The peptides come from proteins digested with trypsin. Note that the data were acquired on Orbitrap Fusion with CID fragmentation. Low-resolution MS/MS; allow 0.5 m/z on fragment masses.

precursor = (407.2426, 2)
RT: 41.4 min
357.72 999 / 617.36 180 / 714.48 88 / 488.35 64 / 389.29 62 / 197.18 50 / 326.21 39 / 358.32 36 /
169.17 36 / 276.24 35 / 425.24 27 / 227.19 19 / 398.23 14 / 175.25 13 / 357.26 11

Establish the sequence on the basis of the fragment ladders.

For precursor m/z 407.2426 and charge 2+: neutral mass 812.471 Da.

The y ions, taken from the C-terminus, build up from water plus a proton (19.018):
y1 175.25: +156.23 = R
y2 276.24: +100.99 = T
y3 389.29: +113.05 = L/I
y4 488.35: +99.06 = V
y5 617.36: +129.01 = E
y6 714.48: +97.12 = P
The last y ion falls 99.00 short of MH+, which corresponds to V

Take a proton (1.007) as the start and read the b series from the N-terminus:
b2 197.18: +196.17 = maybe P + V; order not shown
b3 326.21: +129.03 = E
b4 425.24: +99.03 = V
How far from the last b ion to MH+ minus water? 370.23 = a gap that this step does not resolve

Peptide matched to the spectrum: VPEVLTR, computed mass 812.476 Da. The steps do not tell L from I, so the letters chosen there are not shown by the ladders.

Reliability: near certain
What each peak is: a2 = 169.17; y1 = 175.25; b2 = 197.18; y2 = 276.24; b3 = 326.21; y6++ = 357.72; y3 = 389.29; b4 = 425.24; y4 = 488.35; y5 = 617.36; y6 = 714.48